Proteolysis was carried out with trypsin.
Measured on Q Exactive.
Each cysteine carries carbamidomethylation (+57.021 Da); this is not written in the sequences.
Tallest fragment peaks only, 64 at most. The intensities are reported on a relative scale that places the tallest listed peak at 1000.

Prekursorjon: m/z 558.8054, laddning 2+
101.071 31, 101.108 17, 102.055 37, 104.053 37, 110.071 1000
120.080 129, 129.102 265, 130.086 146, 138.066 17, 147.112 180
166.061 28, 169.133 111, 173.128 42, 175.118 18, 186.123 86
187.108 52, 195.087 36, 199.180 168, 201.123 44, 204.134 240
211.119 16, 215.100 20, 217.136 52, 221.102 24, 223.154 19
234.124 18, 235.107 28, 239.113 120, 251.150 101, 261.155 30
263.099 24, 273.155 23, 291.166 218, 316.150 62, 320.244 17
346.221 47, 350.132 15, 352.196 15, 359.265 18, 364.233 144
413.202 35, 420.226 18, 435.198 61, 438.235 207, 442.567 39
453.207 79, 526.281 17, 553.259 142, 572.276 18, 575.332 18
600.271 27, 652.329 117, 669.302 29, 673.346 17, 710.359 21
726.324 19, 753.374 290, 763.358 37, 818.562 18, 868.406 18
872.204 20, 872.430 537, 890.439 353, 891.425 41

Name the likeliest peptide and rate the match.
LLHTVDFSGK, 99%

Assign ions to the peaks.
mz,ion
101.108,immonium K
110.071,immonium H
120.080,immonium F
129.102,y1-H2O
130.086,y1-NH3
147.112,y1
173.128,internal TV-CO
186.123,y2-H2O
187.108,y2-NH3
199.180,a2
201.123,internal TV
204.134,y2
211.119,internal HT-CO
215.100,internal VD
221.102,internal HT-H2O
223.154,internal LH-CO
235.107,internal FS
239.113,internal HT
251.150,internal LH
273.155,y3-H2O
291.166,y3
316.150,internal TVD
346.221,b3-H2O
350.132,internal DFS
352.196,internal LHT
364.233,b3
420.226,y4-H2O
438.235,y4
453.207,internal HTVD
553.259,y5
652.329,y6
753.374,y7
872.430,y8-H2O
890.439,y8

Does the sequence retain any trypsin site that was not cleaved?
None were missed.

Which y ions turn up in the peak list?
y1, y2, y3, y4, y5, y6, y7 and y8.

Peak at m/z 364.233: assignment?
It is b3 at m/z 364.233: the first 3 residues (LLH), charge 1+.